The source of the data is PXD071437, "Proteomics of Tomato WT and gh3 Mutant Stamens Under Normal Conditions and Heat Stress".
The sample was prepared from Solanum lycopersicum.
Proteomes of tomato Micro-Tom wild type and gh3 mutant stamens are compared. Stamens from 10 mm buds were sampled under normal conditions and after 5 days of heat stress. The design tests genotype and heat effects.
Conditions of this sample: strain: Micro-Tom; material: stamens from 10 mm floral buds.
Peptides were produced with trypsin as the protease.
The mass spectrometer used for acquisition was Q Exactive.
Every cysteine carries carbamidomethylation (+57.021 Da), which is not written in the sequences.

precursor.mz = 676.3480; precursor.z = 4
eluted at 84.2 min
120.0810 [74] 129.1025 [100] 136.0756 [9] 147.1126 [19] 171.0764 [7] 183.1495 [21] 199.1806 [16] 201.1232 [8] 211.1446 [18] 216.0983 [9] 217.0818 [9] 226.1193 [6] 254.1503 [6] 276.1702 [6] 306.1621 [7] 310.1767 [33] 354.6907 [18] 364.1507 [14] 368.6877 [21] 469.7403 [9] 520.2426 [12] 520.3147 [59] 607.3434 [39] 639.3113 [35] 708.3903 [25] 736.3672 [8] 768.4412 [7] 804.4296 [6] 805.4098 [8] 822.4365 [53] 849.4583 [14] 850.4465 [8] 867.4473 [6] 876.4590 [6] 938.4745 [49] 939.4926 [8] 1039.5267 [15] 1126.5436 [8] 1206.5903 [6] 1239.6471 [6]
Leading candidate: FKSEFPIFDKIEVNGENTSPLYK 99%
Calculated mass: 2701.3639 Da | Explained intensity: 78% | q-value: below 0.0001 | Measured neutral mass: 2701.363 Da | Order taken from the database: F1-K2, S3-F5, F8-K10, I11-G15, P20-L21
Peak assignments:
120.0810 [74](imm F) 129.1025 [100](y1-H2O) 136.0756 [9](imm Y) 147.1126 [19](y1) 171.0764 [7](unknown) 183.1495 [21](int. PI-CO) 199.1806 [16](unknown) 201.1232 [8](unknown) 211.1446 [18](int. PI) 216.0983 [9](int. NT) 217.0818 [9](int. SE) 226.1193 [6](unknown) 254.1503 [6](unknown) 276.1702 [6](b2) 306.1621 [7](unknown) 310.1767 [33](y2) 354.6907 [18](unknown) 364.1507 [14](int. SEF) 368.6877 [21](b6²⁺) 469.7403 [9](unknown) 520.2426 [12](unknown) 520.3147 [59](y4) 607.3434 [39](y5) 639.3113 [35](b5) 708.3903 [25](y6) 736.3672 [8](b6) 768.4412 [7](unknown) 804.4296 [6](y7-H2O) 805.4098 [8](y7-NH3) 822.4365 [53](y7) 849.4583 [14](b7) 850.4465 [8](unknown) 867.4473 [6](b15-H2O²⁺) 876.4590 [6](b15²⁺) 938.4745 [49](unknown) 939.4926 [8](unknown) 1039.5267 [15](b18-H2O²⁺) 1126.5436 [8](unknown) 1206.5903 [6](unknown) 1239.6471 [6](b10)